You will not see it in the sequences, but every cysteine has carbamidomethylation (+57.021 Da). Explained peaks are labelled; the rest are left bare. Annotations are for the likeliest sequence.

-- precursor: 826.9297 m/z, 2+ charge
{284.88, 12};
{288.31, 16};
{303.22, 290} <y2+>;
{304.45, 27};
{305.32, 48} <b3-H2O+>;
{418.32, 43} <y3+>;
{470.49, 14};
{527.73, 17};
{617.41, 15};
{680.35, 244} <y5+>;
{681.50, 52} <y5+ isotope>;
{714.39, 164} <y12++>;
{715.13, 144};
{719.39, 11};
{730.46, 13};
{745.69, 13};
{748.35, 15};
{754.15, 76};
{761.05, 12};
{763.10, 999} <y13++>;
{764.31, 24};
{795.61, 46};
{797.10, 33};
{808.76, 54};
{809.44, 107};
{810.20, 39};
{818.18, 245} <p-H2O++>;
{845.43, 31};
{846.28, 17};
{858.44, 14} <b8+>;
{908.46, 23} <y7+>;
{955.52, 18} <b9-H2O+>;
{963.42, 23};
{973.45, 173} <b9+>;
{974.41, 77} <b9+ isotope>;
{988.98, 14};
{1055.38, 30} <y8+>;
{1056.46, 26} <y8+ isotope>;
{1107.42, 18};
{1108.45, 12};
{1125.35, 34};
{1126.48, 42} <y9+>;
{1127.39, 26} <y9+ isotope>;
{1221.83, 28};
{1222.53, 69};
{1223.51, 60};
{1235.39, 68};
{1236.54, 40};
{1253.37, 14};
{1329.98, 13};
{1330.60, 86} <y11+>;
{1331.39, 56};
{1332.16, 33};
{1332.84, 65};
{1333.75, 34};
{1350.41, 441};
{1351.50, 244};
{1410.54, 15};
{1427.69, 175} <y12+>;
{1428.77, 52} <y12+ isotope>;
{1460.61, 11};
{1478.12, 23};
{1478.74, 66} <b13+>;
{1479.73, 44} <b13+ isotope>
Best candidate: KPPGFAFIDFDDKR [99%]
Modified residues: none
Elemental formula: C78H113N19O21
Precursor error: +5.4 ppm
Share of listed intensity explained: 59%
Cleavages seen: 11 of 13
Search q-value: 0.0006
Protein match: Serine/arginine-rich splicing factor RSZ21 (RSZP21, Q6K4N0)
Residues: 36-49
Precursor neutral mass: 1651.845 Da
Order not shown by the fragments: G4-F5, F10-D11

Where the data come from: The analysed material came from Oryza sativa. Tryptic digests of cultured rice cell proteins, optionally fractionated by SCX or IEF; nanoLC-MS/MS on an LTQ Orbitrap hybrid ion trap-orbitrap. Experimental condition: material: undifferentiated cultured cells; extract: tryptic digest; fraction: IEF fraction 4. Protease: trypsin. Note that the instrument was LTQ Orbitrap. Fragments were measured at unit resolution, so match them within 0.5 m/z.